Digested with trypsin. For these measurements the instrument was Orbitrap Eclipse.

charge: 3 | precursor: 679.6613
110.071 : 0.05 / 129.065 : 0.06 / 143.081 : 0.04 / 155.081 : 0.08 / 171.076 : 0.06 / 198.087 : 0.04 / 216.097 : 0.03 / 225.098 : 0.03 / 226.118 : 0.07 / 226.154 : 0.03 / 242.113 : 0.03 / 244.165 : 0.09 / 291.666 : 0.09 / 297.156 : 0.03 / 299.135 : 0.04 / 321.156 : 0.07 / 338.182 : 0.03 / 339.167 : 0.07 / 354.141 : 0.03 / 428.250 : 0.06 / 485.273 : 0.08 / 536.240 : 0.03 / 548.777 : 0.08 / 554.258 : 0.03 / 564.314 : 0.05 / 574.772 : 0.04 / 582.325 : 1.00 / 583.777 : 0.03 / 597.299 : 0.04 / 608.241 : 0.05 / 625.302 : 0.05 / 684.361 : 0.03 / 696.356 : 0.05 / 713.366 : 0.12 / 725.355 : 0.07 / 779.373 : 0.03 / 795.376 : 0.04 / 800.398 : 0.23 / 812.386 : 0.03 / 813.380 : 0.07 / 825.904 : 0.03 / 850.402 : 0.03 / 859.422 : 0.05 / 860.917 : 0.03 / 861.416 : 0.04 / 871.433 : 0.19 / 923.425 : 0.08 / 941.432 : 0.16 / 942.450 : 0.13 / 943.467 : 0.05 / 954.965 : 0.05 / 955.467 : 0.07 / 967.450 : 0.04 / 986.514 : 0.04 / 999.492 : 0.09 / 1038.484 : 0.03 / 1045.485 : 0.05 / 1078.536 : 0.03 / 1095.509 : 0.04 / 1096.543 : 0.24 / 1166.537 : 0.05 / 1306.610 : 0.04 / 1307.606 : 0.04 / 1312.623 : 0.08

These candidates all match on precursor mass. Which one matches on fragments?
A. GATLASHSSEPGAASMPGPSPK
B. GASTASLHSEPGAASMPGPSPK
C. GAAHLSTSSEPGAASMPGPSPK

B = GASTASLHSEPGAASMPGPSPK. A count of matched b and y ions gives 21 for A, 23 for B and 21 for C.

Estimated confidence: 0.99
Annotation: 110.07 (imm. H), 129.07 (b2), 143.08 (internal AA), 155.08 (internal PG), 198.09 (b3-H2O), 216.10 (b3), 225.10 (internal HS), 226.12 (internal PGA), 226.15 (y2-H2O), 242.11 (internal GPS), 244.17 (y2), 291.67 (y6++), 297.16 (internal PGAA), 299.14 (b4-H2O), 338.18 (internal SLH), 339.17 (internal PGPS), 354.14 (internal HSE), 428.25 (y4), 485.27 (y5), 548.78 (y12++), 564.31 (y6-H2O), 574.77 (b13-H2O++), 582.33 (y6), 583.78 (b13++), 713.37 (y7), 725.36 (b8), 800.40 (y8), 812.39 (b9), 860.92 (y18++), 861.42 (y18++ isotope), 871.43 (y9), 923.43 (b10-H2O), 941.43 (b10), 954.97 (y20++), 955.47 (y20++ isotope), 999.49 (y11), 1038.48 (b11), 1078.54 (y12-H2O), 1095.51 (b12), 1096.54 (y12), 1166.54 (b13), 1306.61 (b15-H2O), 1307.61 (b15-H2O isotope), 1312.62 (y14)